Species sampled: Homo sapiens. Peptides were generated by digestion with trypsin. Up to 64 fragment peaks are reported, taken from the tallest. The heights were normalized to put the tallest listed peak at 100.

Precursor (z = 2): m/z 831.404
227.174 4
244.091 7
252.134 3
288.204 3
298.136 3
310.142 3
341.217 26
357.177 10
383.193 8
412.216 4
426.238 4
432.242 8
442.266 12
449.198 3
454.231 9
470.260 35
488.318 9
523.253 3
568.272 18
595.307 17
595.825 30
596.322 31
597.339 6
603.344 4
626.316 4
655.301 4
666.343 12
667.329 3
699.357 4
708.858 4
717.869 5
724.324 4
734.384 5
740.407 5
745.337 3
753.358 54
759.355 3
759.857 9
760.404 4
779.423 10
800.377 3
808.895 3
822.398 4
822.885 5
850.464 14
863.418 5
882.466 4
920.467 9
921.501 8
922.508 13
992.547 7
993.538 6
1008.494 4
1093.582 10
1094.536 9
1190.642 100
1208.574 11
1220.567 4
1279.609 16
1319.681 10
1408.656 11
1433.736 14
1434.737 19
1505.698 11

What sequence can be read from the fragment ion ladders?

Precursor (2+) at m/z 831.404: neutral mass 1660.793 Da.

Reading the y ions from the C-terminus, with water plus a proton (19.018) as the start:
y2 288.204: +269.186 = a gap that could be L/I + R
y4 488.318: +200.114 = a gap that could be L/I + S, or T + V
y5 603.344: +115.026 = D
y6 734.384: +131.040 = M
y7 920.467: +186.083 = W
y9 1094.536: +174.069 = perhaps S + S
y10 1208.574: +114.038 = N
y11 1279.609: +71.035 = A
y12 1408.656: +129.047 = E
y13 1505.698: +97.042 = P
MH+ - last y ion: 156.10 = V with the terminal +57.02

b ladder (N-terminus first), start = proton (1.007):
b(n) 383.193: +382.186 = a gap of unknown composition
b(n) 454.231: +71.038 = A
b(n) 568.272: +114.041 = N
b(n) 655.301: +87.029 = S

From b 655.301, y 920.467 and the neutral mass: 87.04 = S

These singly charged ions give only part of the sequence: (cam)-VPEANSSWMD[gap 200.114][gap 269.186].

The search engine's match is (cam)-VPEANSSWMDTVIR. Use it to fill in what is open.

200.114: TV, 200.116 by calculation
269.186: IR, 269.185 by calculation
The whole peptide comes to 1660.788 Da, against 1660.793 measured.

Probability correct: 90%
Assigned peaks: 288.204 y2; 383.193 b3; 426.238 a4; 454.231 b4; 488.318 y4; 568.272 b5; 603.344 y5; 655.301 b6; 724.324 b7-H2O; 734.384 y6; 753.358 y13^2; 822.398 p-H2O^2; 822.885 p-NH3^2; 920.467 y7; 1094.536 y9; 1208.574 y10; 1279.609 y11; 1408.656 y12; 1505.698 y13